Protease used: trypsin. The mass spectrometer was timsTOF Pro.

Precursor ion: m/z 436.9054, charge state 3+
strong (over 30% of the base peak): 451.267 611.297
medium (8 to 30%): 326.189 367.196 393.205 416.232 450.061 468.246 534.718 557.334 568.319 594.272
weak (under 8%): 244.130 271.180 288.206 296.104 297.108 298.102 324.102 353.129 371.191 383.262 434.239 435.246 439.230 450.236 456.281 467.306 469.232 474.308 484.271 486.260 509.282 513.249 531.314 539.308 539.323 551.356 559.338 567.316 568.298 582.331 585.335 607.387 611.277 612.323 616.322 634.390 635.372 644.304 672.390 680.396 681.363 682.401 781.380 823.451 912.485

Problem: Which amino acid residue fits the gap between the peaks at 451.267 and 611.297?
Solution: The match is cysteine (C) with carbamidomethylation: gap 160.030, residue mass 160.031.

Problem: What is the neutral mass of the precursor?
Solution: Using (m/z − 1.00728) × 3, the mass is 1307.694 Da.

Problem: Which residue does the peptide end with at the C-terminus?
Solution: Arginine (R)

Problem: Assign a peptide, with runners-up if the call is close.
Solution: EIKDVLC(+57.02)YLR, firm, 99%

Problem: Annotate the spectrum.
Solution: int(KD) 244.130, y2-NH3 271.180, y2 288.206, int(C(+57.02)Y) 324.102, y3-NH3 434.239, y3 451.267, int(IKDV) 456.281, b4-H2O 468.246, b4-NH3 469.232, b4 486.260, a5 557.334, b5-H2O 567.316, b5-NH3 568.298, b5 585.335, y4-NH3 594.272, y4 611.297, b6-H2O 680.396, y6 823.451